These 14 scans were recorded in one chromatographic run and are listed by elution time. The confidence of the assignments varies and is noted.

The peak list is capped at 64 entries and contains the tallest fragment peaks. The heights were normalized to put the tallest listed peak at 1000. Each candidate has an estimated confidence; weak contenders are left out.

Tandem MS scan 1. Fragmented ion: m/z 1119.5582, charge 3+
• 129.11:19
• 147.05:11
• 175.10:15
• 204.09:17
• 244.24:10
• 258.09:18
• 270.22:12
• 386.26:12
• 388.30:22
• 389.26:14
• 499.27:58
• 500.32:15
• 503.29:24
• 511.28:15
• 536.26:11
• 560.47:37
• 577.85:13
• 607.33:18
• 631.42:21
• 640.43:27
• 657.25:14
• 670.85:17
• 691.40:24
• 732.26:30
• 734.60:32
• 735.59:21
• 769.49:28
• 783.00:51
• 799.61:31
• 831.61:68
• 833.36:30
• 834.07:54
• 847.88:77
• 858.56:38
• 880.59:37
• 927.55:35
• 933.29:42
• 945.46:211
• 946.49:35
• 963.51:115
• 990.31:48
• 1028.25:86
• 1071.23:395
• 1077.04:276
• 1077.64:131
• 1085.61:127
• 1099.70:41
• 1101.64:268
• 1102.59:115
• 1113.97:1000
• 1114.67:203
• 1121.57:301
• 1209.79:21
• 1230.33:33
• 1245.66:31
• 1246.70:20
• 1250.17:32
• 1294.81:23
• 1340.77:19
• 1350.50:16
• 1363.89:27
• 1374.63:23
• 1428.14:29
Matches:
1) GADELSLQIGDTVHILETYEGWYRGYTLR picked at isotope +1: likely, 75%
Fragment assignments: 129.11 = b2, 783.00 = y12 2+, 927.55 = b9, 1028.25 = b19 2+, 1077.04 = y27 3+, 1099.70 = b11, 1114.67 = y8, 1121.57 = b21 2+

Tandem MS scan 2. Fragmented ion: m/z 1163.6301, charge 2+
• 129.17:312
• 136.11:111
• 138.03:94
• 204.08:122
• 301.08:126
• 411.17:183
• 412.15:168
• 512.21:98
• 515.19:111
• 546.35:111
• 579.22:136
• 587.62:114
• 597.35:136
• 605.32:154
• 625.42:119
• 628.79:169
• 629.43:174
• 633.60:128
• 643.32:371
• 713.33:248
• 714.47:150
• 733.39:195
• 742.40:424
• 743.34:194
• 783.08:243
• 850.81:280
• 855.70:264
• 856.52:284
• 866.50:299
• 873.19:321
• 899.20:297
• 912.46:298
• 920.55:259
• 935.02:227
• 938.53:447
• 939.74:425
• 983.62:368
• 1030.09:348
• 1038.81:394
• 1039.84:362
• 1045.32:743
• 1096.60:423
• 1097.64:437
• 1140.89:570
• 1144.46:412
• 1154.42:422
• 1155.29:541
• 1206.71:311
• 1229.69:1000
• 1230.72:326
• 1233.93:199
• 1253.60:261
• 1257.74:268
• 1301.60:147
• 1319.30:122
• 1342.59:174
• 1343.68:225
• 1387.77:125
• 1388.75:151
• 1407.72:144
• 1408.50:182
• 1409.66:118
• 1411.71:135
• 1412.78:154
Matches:
1) HYQTLVIQLPGHPQHQTVTK picked at isotope +1: confident, 99%
Bond coverage: 8 of 19 | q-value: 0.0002 | Protein match: Desmoplakin (Dsp, E9Q557) | Protein positions: 630-649
Fragment assignments: 129.17 = y1-H2O, 136.11 = Imm-Y, 301.08 = b2, 411.17 = b3-H2O, 512.21 = b4-H2O, 597.35 = b10 2+, 625.42 = b5-H2O, 643.32 = b5, 713.33 = y6, 714.47 = y6 iso1, 742.40 = b6, 743.34 = b6 iso1, 920.55 = y8-H2O, 938.53 = y8, 983.62 = b8, 1096.60 = b9, 1154.42 = precursor-H2O 2+, 1229.69 = y11, 1230.72 = y11 iso1, 1342.59 = y12, 1387.77 = b12

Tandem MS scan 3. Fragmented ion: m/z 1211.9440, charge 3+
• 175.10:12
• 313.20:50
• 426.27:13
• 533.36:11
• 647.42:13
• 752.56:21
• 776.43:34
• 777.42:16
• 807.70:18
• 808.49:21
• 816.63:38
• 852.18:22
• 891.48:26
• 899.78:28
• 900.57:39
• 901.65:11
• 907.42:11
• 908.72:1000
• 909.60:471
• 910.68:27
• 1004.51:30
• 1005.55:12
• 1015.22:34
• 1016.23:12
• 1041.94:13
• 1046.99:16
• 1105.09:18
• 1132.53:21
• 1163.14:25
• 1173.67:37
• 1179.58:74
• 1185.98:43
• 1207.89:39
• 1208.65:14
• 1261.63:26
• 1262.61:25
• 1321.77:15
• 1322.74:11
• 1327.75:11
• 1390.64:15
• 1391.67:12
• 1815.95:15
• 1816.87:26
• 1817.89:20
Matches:
1) ALSPITSRSPGVAVSAPPKPQSPAQN(+0.98)AASSQDGSQDK picked at isotope +1: unlikely, 30%
2) ALSPITSRSPGVAVSAPPKPQ(+0.98)SPAQNAASSQDGSQDK picked at isotope +1: unlikely, 5%
3) ALSPITSRSPGVAVSAPPKPQSPAQ(+0.98)NAASSQDGSQDK picked at isotope +1: unlikely, 5%
Fragment assignments for the leading candidate: 808.49 = b8-H2O, 908.72 = y18 2+ or b19 2+, 1004.51 = y10-H2O, 1005.55 = y10-H2O iso1, 1163.14 = b36 3+, 1261.63 = b26-H2O 2+, 1816.87 = y18, 1817.89 = y18 iso1

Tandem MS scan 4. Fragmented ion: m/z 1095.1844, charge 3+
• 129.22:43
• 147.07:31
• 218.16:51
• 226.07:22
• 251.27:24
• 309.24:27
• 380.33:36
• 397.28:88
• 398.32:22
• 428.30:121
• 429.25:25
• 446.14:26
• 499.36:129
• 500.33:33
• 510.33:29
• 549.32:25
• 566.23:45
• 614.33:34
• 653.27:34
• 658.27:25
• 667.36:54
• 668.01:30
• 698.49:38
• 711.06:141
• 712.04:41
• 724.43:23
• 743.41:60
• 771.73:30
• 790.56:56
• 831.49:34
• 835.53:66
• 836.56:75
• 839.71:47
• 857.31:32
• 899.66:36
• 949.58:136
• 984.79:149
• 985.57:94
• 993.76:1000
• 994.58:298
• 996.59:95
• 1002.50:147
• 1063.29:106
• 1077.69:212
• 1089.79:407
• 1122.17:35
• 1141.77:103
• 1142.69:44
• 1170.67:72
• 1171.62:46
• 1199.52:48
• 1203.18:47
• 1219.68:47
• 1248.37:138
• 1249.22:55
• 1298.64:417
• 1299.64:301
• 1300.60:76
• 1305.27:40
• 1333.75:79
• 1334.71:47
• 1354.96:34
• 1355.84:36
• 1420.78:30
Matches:
1) SDNEETLGRPAQPPNAGESPHSP(+15.99)GVEDAPIAK: unlikely, 30%
2) SDNEETLGRPAQPPNAGESPH(+15.99)SPGVEDAPIAK: unlikely, 30%
3) SDNEETLGRPAQPPNAGESP(+15.99)HSPGVEDAPIAK: unlikely, 15%
The site of the modification is ambiguous.
Fragment assignments for the leading candidate: 129.22 = y1-H2O, 147.07 = y1, 218.16 = y2, 428.30 = y4, 446.14 = b4, 499.36 = y5, 500.33 = y5 iso1, 614.33 = y6, 658.27 = b6-H2O, 667.36 = y13 2+, 698.49 = b13 2+, 711.06 = y14 2+, 743.41 = y7, 899.66 = y9, 993.76 = y20 2+, 1002.50 = b9, 1141.77 = y23 2+, 1170.67 = b11, 1171.62 = b11 iso1, 1248.37 = y25 2+, 1298.64 = b12, 1299.64 = b12 iso1, 1333.75 = y13, 1334.71 = y13 iso1, 1420.78 = y14

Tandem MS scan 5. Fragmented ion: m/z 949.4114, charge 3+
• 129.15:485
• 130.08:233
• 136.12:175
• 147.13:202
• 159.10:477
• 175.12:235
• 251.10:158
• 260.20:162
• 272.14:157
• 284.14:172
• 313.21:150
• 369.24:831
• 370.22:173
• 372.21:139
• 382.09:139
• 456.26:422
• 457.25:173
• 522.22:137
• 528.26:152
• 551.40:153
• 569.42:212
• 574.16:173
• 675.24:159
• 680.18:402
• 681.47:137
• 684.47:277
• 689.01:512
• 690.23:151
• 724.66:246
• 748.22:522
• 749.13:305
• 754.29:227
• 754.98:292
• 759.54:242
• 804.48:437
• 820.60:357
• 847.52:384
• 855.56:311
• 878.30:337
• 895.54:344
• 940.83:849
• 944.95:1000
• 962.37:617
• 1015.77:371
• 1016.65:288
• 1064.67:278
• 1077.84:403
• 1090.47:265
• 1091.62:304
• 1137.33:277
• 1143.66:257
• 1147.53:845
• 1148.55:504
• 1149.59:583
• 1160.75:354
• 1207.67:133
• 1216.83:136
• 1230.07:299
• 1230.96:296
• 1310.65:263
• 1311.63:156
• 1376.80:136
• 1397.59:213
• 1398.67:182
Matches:
1) WSDSSKQDDSPSGASYGQDYDLSPPR picked at isotope +1: confident, 99%
Bond coverage: 14 of 25 | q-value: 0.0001 | Protein match: Cyclin-dependent kinase 12 (Cdk12, Q14AX6) | Protein positions: 226-251
Fragment assignments: 136.12 = Imm-Y, 159.10 = Imm-W, 175.12 = y1, 272.14 = y2, 369.24 = y3, 370.22 = y3 iso1, 456.26 = y4, 457.25 = y4 iso1, 551.40 = y5-H2O, 569.42 = y5, 684.47 = y6, 724.66 = b14 2+, 759.54 = b15-H2O 2+, 847.52 = y7, 855.56 = y16 2+, 878.30 = b17 2+, 962.37 = y8, 1077.84 = y20 2+, 1090.47 = y9, 1147.53 = y10, 1148.55 = y10 iso1, 1230.07 = b23-H2O 2+, 1310.65 = y11, 1311.63 = y11 iso1, 1397.59 = y12, 1398.67 = y12 iso1

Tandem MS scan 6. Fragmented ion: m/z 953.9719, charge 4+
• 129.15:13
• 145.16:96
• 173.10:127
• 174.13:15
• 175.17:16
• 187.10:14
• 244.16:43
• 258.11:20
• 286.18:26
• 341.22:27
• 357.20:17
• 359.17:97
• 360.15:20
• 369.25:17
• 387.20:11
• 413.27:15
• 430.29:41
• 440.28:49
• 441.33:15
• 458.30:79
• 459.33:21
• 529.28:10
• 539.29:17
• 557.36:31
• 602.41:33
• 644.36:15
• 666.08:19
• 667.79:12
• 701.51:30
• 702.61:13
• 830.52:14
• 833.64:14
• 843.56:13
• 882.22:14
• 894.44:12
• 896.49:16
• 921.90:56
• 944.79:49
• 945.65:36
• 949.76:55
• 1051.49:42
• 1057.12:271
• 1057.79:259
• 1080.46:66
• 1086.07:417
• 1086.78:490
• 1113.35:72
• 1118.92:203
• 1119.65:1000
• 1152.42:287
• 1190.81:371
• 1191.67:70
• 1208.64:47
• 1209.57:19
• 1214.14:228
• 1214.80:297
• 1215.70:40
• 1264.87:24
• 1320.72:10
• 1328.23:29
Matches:
1) TAADVVSPGANSVDRLQRPKEESSEDENEVSNILR picked at isotope +1: possible, 45%
2) TAADVVSPGANSVDRLQRPKEESSEDEN(+0.98)EVSNILR: unlikely, 10%
3) TAADVVSPGAN(+0.98)SVDRLQRPKEESSEDENEVSNILR: unlikely, 10%
4) TAADVVSPGANSVDRLQ(+0.98)RPKEESSEDENEVSNILR: unlikely, 10%
Fragment assignments for the leading candidate: 145.16 = a2, 173.10 = b2, 175.17 = y1, 244.16 = b3, 341.22 = b4-H2O, 359.17 = b4, 360.15 = b4 iso1, 430.29 = a5, 440.28 = b5-H2O, 441.33 = b5-H2O iso1, 458.30 = b5, 459.33 = b5 iso1, 557.36 = b6, 602.41 = y5, 644.36 = b7, 701.51 = y6, 702.61 = y6 iso1, 830.52 = y7, 1057.12 = y28 3+ or y18-H2O 2+, 1057.79 = y18-NH3 2+, 1086.07 = y29 3+, 1118.92 = y30 3+, 1214.14 = y33 3+, 1264.87 = y21 2+

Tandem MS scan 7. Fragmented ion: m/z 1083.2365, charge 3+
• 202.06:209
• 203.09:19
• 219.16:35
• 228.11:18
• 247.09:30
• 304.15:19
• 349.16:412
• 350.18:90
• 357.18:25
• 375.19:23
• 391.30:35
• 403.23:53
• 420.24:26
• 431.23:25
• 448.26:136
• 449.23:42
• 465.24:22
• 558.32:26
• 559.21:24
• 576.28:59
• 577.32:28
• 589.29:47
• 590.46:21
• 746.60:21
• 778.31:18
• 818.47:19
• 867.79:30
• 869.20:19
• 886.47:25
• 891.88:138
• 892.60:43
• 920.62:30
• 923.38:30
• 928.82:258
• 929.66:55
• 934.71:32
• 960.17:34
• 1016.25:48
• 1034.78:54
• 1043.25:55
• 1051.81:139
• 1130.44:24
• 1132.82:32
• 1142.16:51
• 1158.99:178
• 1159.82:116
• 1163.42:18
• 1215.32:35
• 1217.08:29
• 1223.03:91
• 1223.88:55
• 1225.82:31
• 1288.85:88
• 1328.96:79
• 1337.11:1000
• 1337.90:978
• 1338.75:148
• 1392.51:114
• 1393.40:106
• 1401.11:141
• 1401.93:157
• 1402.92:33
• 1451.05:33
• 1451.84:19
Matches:
1) SNFVQPMQGEVIR(+28.03)PPLTTPAHTTQPTPFK: unlikely, 30%
Fragment assignments: 202.06 = b2, 349.16 = b3, 350.18 = b3 iso1, 391.30 = y3, 420.24 = a4, 431.23 = b4-NH3, 448.26 = b4, 449.23 = b4 iso1, 558.32 = b5-H2O, 576.28 = b5, 577.32 = b5 iso1, 589.29 = y5, 590.46 = y5 iso1, 818.47 = y7, 867.79 = y16 2+, 891.88 = y24 3+, 1130.44 = y20 2+, 1158.99 = y21 2+, 1223.03 = y22 2+, 1337.11 = y24 2+, 1401.11 = y25 2+

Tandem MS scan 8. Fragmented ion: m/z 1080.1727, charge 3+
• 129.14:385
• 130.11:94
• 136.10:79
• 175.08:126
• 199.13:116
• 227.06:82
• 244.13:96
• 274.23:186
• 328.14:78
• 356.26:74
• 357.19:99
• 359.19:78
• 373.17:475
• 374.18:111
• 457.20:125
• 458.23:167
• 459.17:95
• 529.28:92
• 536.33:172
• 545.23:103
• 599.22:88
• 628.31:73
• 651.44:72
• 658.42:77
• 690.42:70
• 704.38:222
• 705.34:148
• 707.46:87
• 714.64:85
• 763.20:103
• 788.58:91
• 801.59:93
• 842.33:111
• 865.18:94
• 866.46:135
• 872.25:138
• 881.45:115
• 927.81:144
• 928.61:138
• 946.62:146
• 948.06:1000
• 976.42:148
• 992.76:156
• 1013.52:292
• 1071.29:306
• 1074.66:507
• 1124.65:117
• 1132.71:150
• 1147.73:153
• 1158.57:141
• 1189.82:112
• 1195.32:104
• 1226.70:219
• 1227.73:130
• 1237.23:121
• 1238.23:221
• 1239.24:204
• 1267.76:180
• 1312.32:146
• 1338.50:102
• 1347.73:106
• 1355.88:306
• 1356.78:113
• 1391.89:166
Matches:
1) AEKESLESALMGTHQ(+0.98)ELEMFGSQPAYPEK: likely, 70%
2) AEKESLESALMGTHQELEMFGSQ(+0.98)PAYPEK: unlikely, 10%
3) AEKESLESALMGTHQELEMFGSQPAYPEK picked at isotope +1: unlikely, 5%
Protein match: Pleckstrin homology domain-containing family A member 6 (Plekha6, Q7TQG1) | Protein positions: 630-658
Fragment assignments for the leading candidate: 129.14 = y1-H2O, 136.10 = Imm-Y, 356.26 = y3-NH3, 373.17 = y3, 374.18 = y3 iso1, 458.23 = b4, 536.33 = y4, 545.23 = b5, 658.42 = b6, 704.38 = y6, 872.25 = b16 2+ or b24-H2O 3+, 946.62 = y16 2+, 976.42 = y9, 1013.52 = y27 3+, 1147.73 = y20 2+, 1226.70 = y22 2+, 1347.73 = y24 2+ or b13

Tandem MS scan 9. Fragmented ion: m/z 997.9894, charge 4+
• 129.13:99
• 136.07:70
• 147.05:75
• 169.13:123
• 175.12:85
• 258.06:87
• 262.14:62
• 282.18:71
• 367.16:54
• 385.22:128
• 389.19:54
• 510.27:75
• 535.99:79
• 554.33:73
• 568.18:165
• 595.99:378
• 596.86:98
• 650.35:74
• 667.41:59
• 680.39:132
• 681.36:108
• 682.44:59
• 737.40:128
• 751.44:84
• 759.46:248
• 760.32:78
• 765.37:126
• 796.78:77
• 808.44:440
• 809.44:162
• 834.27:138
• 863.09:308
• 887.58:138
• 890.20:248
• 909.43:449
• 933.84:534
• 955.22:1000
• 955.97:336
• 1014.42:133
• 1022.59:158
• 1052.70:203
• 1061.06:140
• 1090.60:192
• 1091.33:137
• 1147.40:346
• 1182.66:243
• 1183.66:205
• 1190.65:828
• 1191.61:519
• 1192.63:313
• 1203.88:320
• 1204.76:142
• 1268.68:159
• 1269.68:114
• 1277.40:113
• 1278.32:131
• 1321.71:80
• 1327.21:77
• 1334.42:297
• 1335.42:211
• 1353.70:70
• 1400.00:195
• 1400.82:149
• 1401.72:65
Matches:
1) KLNTHNRNEPEYNIGQPGTEIFNMPAITGAGLMTCR picked at isotope +1: likely, 70%
2) KLNTHNRNEPEYN(+0.98)IGQPGTEIFNMPAITGAGLMTCR: unlikely, 10%
The extra dalton could be deamidation or an isotope peak.
Protein match: Nuclear receptor corepressor 2 (Ncor2, Q9WU42) | Protein positions: 2247-2282
Fragment assignments for the leading candidate: 136.07 = Imm-Y, 175.12 = y1, 510.27 = y4, 554.33 = b9 2+, 595.99 = y12 2+, 667.41 = b11 2+, 680.39 = y6, 751.44 = y7, 765.37 = b20 3+, 808.44 = y8, 809.44 = y8 iso1, 890.20 = b23 3+, 909.43 = y9, 933.84 = b24 3+, 955.22 = b16 2+, 1022.59 = y10, 1061.06 = b28 3+, 1090.60 = b9-NH3, 1147.40 = b20 2+, 1190.65 = y12, 1191.61 = y12 iso1, 1203.88 = b21 2+, 1277.40 = b22 2+, 1321.71 = y13, 1334.42 = b23 2+, 1400.00 = b24 2+

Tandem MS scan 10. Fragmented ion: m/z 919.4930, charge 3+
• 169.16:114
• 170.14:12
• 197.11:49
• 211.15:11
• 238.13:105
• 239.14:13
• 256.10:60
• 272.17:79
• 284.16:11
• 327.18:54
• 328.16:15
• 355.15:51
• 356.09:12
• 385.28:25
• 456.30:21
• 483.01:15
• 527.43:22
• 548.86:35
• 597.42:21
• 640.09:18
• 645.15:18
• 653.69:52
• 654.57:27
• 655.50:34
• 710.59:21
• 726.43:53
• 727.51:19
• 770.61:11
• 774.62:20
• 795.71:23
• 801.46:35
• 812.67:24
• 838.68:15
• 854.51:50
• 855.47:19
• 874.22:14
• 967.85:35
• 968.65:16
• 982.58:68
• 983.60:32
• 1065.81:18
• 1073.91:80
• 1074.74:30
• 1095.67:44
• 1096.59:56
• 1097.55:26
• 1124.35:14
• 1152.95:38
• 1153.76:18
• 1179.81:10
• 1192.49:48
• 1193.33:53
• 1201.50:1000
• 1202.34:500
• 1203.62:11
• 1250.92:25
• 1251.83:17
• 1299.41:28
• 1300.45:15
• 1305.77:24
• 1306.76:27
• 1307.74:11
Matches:
1) ASPVPGTPDRLQCQPLLQQAQAAIPR picked at isotope +1: unlikely, 25%
2) ASPVPGTPDRLQCQPLLQQ(+0.98)AQAAIPR: unlikely, 25%
3) ASPVPGTPDRLQCQPLLQ(+0.98)QAQAAIPR: unlikely, 20%
4) ASPVPGTPDRLQ(+0.98)CQPLLQQAQAAIPR: unlikely, 10%
Fragment assignments for the leading candidate: 169.16 = b4-H2O 2+, 238.13 = b3-H2O, 256.10 = b3, 272.17 = y2, 327.18 = a4, 355.15 = b4, 356.09 = b4 iso1, 385.28 = y3, 456.30 = y4, 527.43 = y5, 655.50 = y6, 726.43 = y7, 727.51 = y7 iso1, 854.51 = y8, 855.47 = y8 iso1, 967.85 = y17 2+, 982.58 = y9, 983.60 = y9 iso1, 1073.91 = y19 2+, 1095.67 = y10, 1201.50 = y22 2+, 1250.92 = y23 2+, 1299.41 = y24 2+, 1305.77 = y12

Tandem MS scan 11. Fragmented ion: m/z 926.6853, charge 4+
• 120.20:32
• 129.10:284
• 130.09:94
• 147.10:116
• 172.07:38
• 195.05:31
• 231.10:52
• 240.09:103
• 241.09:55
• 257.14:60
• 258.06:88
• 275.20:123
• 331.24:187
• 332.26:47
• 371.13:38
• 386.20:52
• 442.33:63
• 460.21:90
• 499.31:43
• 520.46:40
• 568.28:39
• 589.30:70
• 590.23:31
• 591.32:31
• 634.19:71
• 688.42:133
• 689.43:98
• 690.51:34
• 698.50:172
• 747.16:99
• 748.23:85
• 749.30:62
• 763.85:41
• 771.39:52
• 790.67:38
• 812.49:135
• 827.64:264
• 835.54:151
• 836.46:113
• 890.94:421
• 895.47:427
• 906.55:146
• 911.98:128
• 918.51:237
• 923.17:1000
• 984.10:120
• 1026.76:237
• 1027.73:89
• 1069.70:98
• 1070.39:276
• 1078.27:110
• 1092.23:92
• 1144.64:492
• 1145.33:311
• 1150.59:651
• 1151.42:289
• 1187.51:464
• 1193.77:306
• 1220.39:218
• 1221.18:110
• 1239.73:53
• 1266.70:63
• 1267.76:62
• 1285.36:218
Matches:
1) NGSFWRPPPLNPYLHGMSEEQETEAFVEEPSK picked at isotope +1: probable, 85%
Bond coverage: 12 of 31 | Protein match: U2 snRNP-associated SURP motif-containing protein (U2surp, Q6NV83) | Protein positions: 499-530
Fragment assignments: 120.20 = Imm-F, 129.10 = y1-H2O, 147.10 = y1, 172.07 = b2, 331.24 = y3, 442.33 = y4-H2O, 460.21 = y4, 520.46 = b9 2+, 589.30 = y5, 590.23 = y5 iso1, 634.19 = b11 2+, 688.42 = y6, 763.85 = b13 2+, 835.54 = y7, 906.55 = y8, 1026.76 = b18 2+, 1266.70 = b11, 1267.76 = b11 iso1

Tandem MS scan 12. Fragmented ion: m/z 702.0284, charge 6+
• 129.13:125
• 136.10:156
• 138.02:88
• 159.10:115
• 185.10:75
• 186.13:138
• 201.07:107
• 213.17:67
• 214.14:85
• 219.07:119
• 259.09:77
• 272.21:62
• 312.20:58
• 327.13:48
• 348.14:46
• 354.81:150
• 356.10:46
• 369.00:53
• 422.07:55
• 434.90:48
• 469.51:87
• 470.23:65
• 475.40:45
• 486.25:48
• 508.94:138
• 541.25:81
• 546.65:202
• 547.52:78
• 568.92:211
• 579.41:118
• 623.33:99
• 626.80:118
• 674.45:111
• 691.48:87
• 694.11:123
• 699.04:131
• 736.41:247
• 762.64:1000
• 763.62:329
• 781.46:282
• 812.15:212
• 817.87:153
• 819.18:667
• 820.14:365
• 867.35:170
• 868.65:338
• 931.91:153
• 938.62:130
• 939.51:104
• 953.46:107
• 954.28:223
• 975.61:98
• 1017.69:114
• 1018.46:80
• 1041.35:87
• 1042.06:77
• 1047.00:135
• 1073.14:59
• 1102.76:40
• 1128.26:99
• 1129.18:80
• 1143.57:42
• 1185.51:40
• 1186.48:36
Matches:
1) NVAHNSLMAM(+15.99)AEETGEHLYWGLVLGSQDKVVLRPTAPR picked at isotope +1: probable, 85%
2) NVAHNSLM(+15.99)AMAEETGEHLYWGLVLGSQDKVVLRPTAPR picked at isotope +1: unlikely, 5%
The site of the modification is ambiguous.
Bond coverage: 17 of 37 | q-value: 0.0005 | Protein match: Complement C4-B (C4b, P01029) | Protein positions: 1207-1244
Fragment assignments for the leading candidate: 136.10 = Imm-Y, 159.10 = Imm-W, 186.13 = a2, 214.14 = b2, 272.21 = y2, 312.20 = b6 2+, 369.00 = b7 2+, 422.07 = b4, 541.25 = y5, 568.92 = y10 2+, 623.33 = b6, 736.41 = b7, 762.64 = y14 2+, 819.18 = y15 2+, 867.35 = b8, 868.65 = y16 2+, 931.91 = y25 3+, 938.62 = b9, 1017.69 = y27 3+, 1041.35 = y28 3+, 1047.00 = y19 2+, 1128.26 = y20 2+

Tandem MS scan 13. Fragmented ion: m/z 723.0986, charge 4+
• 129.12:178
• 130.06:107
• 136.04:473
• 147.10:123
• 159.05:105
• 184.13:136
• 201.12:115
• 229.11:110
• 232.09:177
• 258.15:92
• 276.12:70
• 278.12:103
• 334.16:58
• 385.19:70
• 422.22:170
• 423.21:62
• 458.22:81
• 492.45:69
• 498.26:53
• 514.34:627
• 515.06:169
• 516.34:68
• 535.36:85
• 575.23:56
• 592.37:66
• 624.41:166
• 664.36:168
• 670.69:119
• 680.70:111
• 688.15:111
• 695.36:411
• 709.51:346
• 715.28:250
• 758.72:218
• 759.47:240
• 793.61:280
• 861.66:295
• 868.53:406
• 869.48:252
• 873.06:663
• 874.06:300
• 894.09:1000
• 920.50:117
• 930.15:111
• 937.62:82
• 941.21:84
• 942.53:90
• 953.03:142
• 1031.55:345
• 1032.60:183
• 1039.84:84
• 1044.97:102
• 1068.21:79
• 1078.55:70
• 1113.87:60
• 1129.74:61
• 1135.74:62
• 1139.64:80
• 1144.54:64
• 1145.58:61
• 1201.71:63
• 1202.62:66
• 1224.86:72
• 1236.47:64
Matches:
1) AMEKDHEEYNIGVLDIYGFEIFQK picked at isotope +1: unlikely, 35%
2) AMEKDHEEYN(+0.98)IGVLDIYGFEIFQK: unlikely, 25%
The extra dalton could be deamidation or an isotope peak.
Fragment assignments for the leading candidate: 129.12 = y1-H2O, 136.04 = Imm-Y, 147.10 = y1, 258.15 = y2-NH3, 422.22 = y3, 423.21 = y3 iso1, 516.34 = y8 2+, 535.36 = y4, 575.23 = b5, 624.41 = b10 2+, 664.36 = y5, 680.70 = b11 2+, 695.36 = b6-NH3, 709.51 = b12 2+, 758.72 = b13 2+, 868.53 = y7, 869.48 = y7 iso1, 873.06 = b15 2+, 920.50 = b16-H2O 2+, 1031.55 = y8, 1032.60 = y8 iso1, 1039.84 = b18 2+, 1144.54 = y9

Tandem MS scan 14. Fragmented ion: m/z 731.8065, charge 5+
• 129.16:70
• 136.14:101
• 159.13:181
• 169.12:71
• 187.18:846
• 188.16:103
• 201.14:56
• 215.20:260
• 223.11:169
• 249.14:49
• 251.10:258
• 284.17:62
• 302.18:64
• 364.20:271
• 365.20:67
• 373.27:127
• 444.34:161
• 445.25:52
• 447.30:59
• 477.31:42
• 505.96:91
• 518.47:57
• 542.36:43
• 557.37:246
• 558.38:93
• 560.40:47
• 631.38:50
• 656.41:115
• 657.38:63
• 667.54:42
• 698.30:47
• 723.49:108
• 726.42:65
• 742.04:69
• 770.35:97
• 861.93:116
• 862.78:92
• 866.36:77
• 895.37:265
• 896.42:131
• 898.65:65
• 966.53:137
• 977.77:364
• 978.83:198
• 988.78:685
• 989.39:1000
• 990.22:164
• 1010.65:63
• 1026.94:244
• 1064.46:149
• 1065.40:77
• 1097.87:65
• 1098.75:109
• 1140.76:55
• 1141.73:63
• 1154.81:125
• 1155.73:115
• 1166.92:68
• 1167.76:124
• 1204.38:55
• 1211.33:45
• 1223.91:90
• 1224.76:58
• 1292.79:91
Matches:
1) TLSYLLPAIVHINHQPFLERGDGPICLVLAPTR picked at isotope +1: possible, 60%
2) TLSYLLPAIVHIN(+0.98)HQPFLERGDGPICLVLAPTR: unlikely, 15%
3) TLSYLLPAIVHINHQ(+0.98)PFLERGDGPICLVLAPTR: unlikely, 10%
Protein match: Probable ATP-dependent RNA helicase DDX5 (Ddx5, Q61656) | Protein positions: 145-177
Fragment assignments for the leading candidate: 136.14 = Imm-Y, 187.18 = a2, 215.20 = b2, 284.17 = b3-H2O, 302.18 = b3, 373.27 = y3, 444.34 = y4, 445.25 = y4 iso1, 447.30 = b4-H2O, 557.37 = y5, 558.38 = y5 iso1, 560.40 = b5-H2O, 656.41 = y6, 657.38 = y6 iso1, 861.93 = y23 3+, 977.77 = y18 2+, 988.78 = y27 3+, 1223.91 = y22 2+

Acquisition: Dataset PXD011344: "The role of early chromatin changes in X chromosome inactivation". The origin of the sample is Mus musculus. Conditions of this sample: strain: TX1072 female embryonic stem cell line or derived clone; material: embryonic stem cell nuclear extract; extract: anti-FLAG immunoprecipitation, on-bead digest. Proteins were cut into peptides with trypsin. Instrument = Orbitrap Fusion; fragmentation = HCD. The fragment scans are low resolution (about ±0.5 m/z).